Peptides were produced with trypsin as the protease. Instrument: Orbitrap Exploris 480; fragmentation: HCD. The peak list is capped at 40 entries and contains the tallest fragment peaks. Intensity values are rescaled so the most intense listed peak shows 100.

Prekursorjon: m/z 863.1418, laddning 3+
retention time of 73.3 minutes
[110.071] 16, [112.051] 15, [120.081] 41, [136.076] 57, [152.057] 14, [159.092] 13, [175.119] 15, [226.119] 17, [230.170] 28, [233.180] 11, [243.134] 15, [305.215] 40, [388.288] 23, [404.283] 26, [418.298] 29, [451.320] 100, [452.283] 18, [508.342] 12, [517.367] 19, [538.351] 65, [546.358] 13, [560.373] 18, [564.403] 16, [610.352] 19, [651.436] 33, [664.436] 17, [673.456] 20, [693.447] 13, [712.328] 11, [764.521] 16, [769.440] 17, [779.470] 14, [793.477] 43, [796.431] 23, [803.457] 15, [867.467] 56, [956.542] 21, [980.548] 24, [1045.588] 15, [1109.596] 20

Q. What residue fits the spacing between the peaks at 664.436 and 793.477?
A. That is a gap of 129.041, so it matches glutamate (E) (residue mass 129.043).

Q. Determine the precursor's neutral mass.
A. The calculation (m/z − 1.00728) × 3 returns 2586.404 Da.

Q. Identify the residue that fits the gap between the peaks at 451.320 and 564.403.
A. The step is 113.083; leucine or isoleucine (L/I) has residue mass 113.084 and matches it.

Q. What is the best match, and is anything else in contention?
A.
#1 (+304.21)-VLFEYIPQNEDELELK(+304.21) (firm, 99%)

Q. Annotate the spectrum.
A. 120.081: F immonium, 136.076: Y immonium, 305.215: tag ion, 404.283: b1, 451.320: y1, 517.367: b2, 564.403: y2, 664.436: b3, 693.447: y3, 793.477: b4, 956.542: b5

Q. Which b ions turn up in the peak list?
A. b1, b2, b3, b4 and b5.

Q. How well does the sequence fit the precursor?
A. Referenced to the computed m/z of 863.1432, the error is -1.6 ppm.

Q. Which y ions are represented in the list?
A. y1, y2 and y3.